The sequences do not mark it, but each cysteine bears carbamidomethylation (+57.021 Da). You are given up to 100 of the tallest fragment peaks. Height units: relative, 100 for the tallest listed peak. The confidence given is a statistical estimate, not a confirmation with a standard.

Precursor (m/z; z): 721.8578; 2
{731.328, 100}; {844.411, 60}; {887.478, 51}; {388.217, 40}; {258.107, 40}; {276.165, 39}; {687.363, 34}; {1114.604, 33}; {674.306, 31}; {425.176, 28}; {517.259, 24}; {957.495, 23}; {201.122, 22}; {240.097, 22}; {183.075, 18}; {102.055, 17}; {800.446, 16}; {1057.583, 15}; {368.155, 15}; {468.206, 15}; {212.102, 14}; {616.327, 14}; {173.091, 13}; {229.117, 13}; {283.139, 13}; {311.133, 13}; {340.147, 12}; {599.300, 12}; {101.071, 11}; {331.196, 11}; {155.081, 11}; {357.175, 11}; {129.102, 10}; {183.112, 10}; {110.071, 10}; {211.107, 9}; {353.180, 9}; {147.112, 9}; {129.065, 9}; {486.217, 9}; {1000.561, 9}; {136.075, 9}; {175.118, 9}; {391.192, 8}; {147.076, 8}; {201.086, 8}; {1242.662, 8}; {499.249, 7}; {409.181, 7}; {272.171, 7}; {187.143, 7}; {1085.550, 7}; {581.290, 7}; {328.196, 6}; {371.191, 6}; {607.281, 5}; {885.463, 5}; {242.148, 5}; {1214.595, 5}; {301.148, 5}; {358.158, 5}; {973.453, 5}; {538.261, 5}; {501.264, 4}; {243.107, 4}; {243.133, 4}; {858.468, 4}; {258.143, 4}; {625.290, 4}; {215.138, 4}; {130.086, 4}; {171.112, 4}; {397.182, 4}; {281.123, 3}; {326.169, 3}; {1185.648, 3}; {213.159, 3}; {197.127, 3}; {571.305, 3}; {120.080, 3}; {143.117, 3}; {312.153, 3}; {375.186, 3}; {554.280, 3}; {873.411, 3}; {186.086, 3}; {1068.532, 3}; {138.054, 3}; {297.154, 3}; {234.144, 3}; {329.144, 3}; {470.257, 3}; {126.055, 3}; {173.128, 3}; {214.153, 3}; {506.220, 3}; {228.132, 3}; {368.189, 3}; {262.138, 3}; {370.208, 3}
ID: EVEQLLGPADDTR
Conf.: near certain, 99%
Mods: none
Theoretical neutral mass: 1441.7049 Da
Precursor error: -2.7 ppm
Protein match: U5 small nuclear ribonucleoprotein 200 kDa helicase (SNRNP200, A0A671XRR3)
Location: 156-168
Species: Sparus aurata
Precursor neutral mass: 1441.701 Da
Ion assignments: 101.071 [imm(Q)], 102.055 [a1], 175.118 [y1], 201.122 [a2], 211.107 [b2-H2O], 229.117 [b2], 276.165 [y2], 329.144 [y6-NH3^2], 340.147 [b3-H2O], 353.180 [EQL-H2O internal], 357.175 [VEQ internal], 358.158 [b3], 371.191 [EQL internal], 391.192 [y3], 468.206 [b4-H2O], 470.257 [VEQL internal], 486.217 [b4], 506.220 [y4], 571.305 [a5], 581.290 [b5-H2O], 599.300 [b5], 674.306 [y6], 731.328 [y7], 844.411 [y8], 957.495 [y9], 1068.532 [y10-NH3], 1085.550 [y10], 1214.595 [y11]

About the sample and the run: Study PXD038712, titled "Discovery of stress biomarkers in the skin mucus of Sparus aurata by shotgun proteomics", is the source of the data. The sample derives from Sparus aurata. Experimental condition: material: skin mucus; treatment: hypoxia. Protein digestion was performed with trypsin. For these measurements the instrument was Q Exactive.